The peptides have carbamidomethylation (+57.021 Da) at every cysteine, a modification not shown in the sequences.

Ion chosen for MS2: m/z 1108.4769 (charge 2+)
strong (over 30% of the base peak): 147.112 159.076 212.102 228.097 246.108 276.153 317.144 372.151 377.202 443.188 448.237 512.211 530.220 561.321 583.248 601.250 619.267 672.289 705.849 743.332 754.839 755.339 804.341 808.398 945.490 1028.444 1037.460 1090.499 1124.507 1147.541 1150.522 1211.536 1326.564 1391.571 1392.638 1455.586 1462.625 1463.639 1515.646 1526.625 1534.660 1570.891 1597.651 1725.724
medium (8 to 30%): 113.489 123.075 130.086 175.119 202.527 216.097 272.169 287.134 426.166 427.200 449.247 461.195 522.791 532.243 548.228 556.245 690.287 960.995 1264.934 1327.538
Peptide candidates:
- ASASSSGAAAEDSSAM[+15.9949]EELATEK 99%
Calculated mass: 2214.9434 Da | Precursor mass error: -1.9 ppm | Explained intensity: 42% | Bond coverage: 13 of 22 | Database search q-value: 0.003 | Source protein: Sodium/hydrogen exchanger 7 (SLC9A7, Q96T83) | Residues: 39-61 | Taxon: Homo sapiens | Observed mass: 2214.939 Da | Peptide ends: one end was not made by the enzyme
Matched peaks:
- y5, 561.32
- y4, 448.24
- y3, 377.20
- y11, 1211.54
- b7-H2O, 530.22
- b4, 317.14
- b8, 619.27
- y1, 147.11
- y10, 1124.51
- y12, 1326.56
- y17, 1725.72
- y11-CH4SO, 1147.54
- b8-H2O, 601.25
- b3-H2O, 212.10
- b2, 159.08
- b9-H2O, 672.29
- int SAS-H2O, 228.10
- int SAS, 246.11
- b10-H2O, 743.33
- y2, 276.15
- y1-NH3, 130.09
- int SGAA, 287.13
- b7, 548.23
- int SGA, 216.10

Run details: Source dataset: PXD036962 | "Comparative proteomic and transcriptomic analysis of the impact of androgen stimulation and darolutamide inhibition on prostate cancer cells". This sample is of Homo sapiens origin. For digestion, trypsin was used. Fragment spectra were generated by HCD and measured on Q Exactive Plus.